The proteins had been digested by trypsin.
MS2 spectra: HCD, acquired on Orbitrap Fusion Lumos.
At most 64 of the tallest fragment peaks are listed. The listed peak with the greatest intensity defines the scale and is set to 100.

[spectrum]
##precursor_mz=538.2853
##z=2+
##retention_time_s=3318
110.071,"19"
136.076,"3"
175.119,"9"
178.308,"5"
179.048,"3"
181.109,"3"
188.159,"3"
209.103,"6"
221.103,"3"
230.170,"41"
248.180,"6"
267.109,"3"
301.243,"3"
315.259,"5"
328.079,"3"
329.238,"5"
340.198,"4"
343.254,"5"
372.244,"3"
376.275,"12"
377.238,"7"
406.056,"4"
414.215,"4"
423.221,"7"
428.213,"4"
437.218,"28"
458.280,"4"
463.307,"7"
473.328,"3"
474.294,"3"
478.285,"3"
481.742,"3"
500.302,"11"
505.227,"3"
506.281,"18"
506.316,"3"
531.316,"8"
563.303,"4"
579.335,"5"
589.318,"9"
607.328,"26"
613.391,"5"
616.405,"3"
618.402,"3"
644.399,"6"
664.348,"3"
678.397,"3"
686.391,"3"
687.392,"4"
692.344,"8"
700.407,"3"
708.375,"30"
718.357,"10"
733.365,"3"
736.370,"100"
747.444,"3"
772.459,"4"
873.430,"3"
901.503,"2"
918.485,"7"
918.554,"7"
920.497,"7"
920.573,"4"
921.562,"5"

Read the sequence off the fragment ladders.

For the precursor at m/z 538.2853 in charge state 2+, the neutral mass is 1074.556 Da.

b fragments, read from the N-terminus, starting with one proton (1.007):
b1 377.238: +376.231 = F with the terminal +229.16
b2 506.281: +129.043 = E
b3 607.328: +101.047 = T
b4 736.370: +129.042 = E
b5 873.430: +137.060 = H
The last b ion falls 184.12 short of MH+ minus water, which corresponds to a gap that could be A + L/I

Result: (+229.16)-FETEH(184.12 Da), incomplete where a mass is shown.

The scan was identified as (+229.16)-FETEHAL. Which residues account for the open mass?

184.12 Da is AL, whose residues add up to 184.121.
Calculated mass 1074.555 Da; observed 1074.556 Da.

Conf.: fairly high, 90%
Explained peaks:
mz,ion
110.071,immonium H
181.109,int HA-CO
209.103,int HA
230.170,whole tag
267.109,int EH
340.198,y3
377.238,b1
428.213,b5-H2O++
437.218,b5++
478.285,a2
506.281,b2
579.335,a3
589.318,b3-H2O
607.328,b3
708.375,a4
718.357,b4-H2O
736.370,b4
873.430,b5